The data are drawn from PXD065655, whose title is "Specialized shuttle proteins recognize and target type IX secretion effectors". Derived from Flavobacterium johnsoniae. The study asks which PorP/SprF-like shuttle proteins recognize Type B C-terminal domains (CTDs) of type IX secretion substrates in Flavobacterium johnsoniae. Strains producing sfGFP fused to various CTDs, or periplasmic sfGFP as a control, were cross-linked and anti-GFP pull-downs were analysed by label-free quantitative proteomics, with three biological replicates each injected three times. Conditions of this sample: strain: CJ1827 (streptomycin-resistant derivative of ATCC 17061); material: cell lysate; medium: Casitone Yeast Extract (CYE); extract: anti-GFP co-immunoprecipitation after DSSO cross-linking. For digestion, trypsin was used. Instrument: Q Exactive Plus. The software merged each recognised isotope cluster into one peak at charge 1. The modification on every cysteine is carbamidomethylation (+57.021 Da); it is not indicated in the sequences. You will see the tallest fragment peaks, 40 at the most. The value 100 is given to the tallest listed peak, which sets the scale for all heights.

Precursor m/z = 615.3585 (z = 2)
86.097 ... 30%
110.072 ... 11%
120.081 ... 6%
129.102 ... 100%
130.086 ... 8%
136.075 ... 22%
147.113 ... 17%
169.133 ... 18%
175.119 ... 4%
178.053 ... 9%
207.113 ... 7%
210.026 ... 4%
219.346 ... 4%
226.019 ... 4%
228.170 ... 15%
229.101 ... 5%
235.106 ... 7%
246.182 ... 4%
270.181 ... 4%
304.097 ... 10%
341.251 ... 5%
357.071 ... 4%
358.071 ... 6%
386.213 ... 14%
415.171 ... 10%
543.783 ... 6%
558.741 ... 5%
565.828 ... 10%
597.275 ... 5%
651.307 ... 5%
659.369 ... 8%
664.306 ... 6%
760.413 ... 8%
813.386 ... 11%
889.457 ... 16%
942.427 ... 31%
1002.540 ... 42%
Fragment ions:
| m/z | ion |
|---|---|
| 147.113 | y1 |
| 246.182 | y2 |
| 659.369 | y6 |
| 760.413 | y7 |
| 889.457 | y8 |
| 1002.540 | y9 |
| 565.828 | y10 2+ |
| 228.170 | b2 |
| 341.251 | b3 |
| 129.102 | y1-H2O |
| 130.086 | y1-NH3 |
| 86.097 | immonium L/I |
Likeliest peptide: VKIETIDNAVK, probability 99%
PTMs: none
Molecular formula: C54H96N14O18
Calculated monoisotopic mass: 1228.7027 Da
Cleavages seen: 7 of 10
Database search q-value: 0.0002
Measured neutral mass: 1228.702 Da
Order not shown by the fragments: I6-A9